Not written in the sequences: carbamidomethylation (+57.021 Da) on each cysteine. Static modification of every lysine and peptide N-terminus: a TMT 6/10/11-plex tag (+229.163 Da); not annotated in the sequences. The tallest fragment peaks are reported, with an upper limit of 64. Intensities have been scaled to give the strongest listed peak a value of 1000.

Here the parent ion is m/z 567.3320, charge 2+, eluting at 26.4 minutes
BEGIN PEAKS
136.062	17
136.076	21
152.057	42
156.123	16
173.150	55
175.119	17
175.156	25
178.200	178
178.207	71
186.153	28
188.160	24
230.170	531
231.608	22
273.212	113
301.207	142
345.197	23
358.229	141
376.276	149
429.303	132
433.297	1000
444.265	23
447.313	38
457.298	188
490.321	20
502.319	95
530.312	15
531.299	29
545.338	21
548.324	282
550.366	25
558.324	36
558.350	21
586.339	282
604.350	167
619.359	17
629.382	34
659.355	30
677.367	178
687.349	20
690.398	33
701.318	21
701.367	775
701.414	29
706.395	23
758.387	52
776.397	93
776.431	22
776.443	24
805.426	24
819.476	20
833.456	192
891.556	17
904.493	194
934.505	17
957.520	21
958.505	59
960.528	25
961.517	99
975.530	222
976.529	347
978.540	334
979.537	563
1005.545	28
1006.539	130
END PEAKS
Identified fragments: y1 at 376.28 | y2 at 433.30 | y3 at 548.32 | y4 at 677.37 | b3 at 457.30 | b4 at 586.34 | b5 at 701.37 | b6 at 758.39 | y3-H2O at 530.31 | y3-NH3 at 531.30 | y4-H2O at 659.36 | a3 at 429.30 | precursor-H2O++ at 558.32 | whole tag at 230.17
Call: GGLEDGK
Estimated confidence: 75%

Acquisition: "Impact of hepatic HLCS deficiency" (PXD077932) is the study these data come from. The material is from Mus musculus. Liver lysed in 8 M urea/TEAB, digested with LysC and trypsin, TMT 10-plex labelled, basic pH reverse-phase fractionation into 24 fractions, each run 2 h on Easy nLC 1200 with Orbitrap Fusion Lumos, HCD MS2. Experimental condition: run type: fraction series; material: liver; genotype: Hlcs floxed; time: 24 h fasted; tmt mix: eGFP-injected control and iCre-injected Hlcs liver knockout; fraction: 19. Cleaved with trypsin. Measured on Orbitrap Fusion Lumos (HCD).